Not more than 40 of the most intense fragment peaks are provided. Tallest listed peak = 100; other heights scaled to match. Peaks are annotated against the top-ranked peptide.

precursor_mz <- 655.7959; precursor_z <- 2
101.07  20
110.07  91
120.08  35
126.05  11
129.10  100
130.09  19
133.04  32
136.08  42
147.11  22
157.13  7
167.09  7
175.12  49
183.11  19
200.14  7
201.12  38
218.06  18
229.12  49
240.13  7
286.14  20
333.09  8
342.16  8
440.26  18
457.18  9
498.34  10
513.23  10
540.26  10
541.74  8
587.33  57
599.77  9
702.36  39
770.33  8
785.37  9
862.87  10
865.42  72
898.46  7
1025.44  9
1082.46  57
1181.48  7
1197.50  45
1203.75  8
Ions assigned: y1 147.11, y3 440.26, y4 587.33, y5 702.36, y6 865.42, y7 1025.44, y7 2+ 513.23, y8 1082.46, y8 2+ 541.74, y9 1197.50, b2 229.12, b3 286.14, y1-H2O 129.10, y1-NH3 130.09, a2 201.12, int(GC(+57.02)) 218.06, int(DGC(+57.02)) 333.09, int(FH(+57.02)) 342.16, imm. H 110.07, imm. F 120.08, imm. C(cam) 133.04, imm. Y 136.08
Candidate peptides:
1) IDGC(+57.02)YDFH(+57.02)VK: medium
Neutral mass: 1309.577 Da

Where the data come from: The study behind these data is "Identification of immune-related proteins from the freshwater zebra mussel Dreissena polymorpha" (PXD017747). Sampled organism(s): Dreissena polymorpha. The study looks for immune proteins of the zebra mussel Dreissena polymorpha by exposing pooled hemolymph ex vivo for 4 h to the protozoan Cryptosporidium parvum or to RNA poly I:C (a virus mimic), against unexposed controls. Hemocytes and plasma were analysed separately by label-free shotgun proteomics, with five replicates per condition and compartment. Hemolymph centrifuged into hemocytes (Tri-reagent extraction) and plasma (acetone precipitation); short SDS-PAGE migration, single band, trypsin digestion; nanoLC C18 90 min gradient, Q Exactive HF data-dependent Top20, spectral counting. Digest: trypsin. Analysis was carried out on Q Exactive HF.